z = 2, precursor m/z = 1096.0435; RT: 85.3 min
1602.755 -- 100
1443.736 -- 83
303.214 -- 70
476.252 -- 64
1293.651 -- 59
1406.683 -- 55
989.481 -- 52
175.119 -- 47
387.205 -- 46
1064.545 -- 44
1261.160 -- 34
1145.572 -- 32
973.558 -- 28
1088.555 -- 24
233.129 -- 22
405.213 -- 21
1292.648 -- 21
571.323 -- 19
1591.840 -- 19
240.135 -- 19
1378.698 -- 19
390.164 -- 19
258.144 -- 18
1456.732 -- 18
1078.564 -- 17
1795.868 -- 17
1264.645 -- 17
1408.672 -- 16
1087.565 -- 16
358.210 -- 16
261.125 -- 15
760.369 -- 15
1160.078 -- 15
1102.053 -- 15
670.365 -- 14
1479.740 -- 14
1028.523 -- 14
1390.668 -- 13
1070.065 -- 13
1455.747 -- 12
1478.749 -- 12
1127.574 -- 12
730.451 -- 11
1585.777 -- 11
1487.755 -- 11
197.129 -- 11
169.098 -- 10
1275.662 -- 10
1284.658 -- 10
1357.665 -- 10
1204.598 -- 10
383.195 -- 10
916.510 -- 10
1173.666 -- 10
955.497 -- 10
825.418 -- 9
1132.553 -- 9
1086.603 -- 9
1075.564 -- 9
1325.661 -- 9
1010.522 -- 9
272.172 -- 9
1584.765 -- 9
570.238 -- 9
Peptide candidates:
- (+57.02)-VTFALPDDAETEDTGVLNVK	0.35
Ion assignments: y7 730.45, y10 1075.56, y11 1204.60, y12 1275.66, y13 1390.67, y15 1602.76, b2 258.14, b3 405.21, b4 476.25, y15-H2O 1584.77, b2-H2O 240.14, b3-H2O 387.21, b5-H2O 571.32, y15-H2O iso1 1585.78

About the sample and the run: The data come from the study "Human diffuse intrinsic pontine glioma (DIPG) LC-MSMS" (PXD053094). In terms of species, the sample is from Homo sapiens. The sample: material: anti-Flag immunoprecipitate from whole-cell lysate; extract: Flag affinity pull-down, SDS-PAGE gel bands. The protease here was trypsin. Instrument: Q Exactive HF; fragmentation: HCD.